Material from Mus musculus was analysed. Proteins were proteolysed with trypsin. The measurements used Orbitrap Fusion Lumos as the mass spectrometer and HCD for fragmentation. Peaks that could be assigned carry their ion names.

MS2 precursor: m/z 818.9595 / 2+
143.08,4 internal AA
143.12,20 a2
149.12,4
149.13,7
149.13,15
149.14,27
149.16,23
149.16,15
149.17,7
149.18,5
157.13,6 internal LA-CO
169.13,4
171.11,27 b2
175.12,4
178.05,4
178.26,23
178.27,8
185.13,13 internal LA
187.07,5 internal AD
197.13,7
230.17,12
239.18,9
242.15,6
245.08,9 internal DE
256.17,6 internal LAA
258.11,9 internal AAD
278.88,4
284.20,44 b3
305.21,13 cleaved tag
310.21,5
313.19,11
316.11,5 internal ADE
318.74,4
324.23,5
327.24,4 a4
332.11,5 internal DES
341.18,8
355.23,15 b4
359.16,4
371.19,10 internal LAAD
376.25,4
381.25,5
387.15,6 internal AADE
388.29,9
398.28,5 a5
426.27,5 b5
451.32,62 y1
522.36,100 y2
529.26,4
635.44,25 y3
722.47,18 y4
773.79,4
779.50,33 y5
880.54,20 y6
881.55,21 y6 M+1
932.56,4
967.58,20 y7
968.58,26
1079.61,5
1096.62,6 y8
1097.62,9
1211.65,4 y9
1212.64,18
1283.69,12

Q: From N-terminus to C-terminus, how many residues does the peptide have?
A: The peptide is 14 residues long.

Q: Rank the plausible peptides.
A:
1) GILAADESTGSIAK[TMTpro] [99%]

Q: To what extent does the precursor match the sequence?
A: +2.5 ppm, based on a calculated m/z of 818.9575.

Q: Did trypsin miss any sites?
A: No site was missed.

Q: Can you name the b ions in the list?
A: b2, b3, b4 and b5.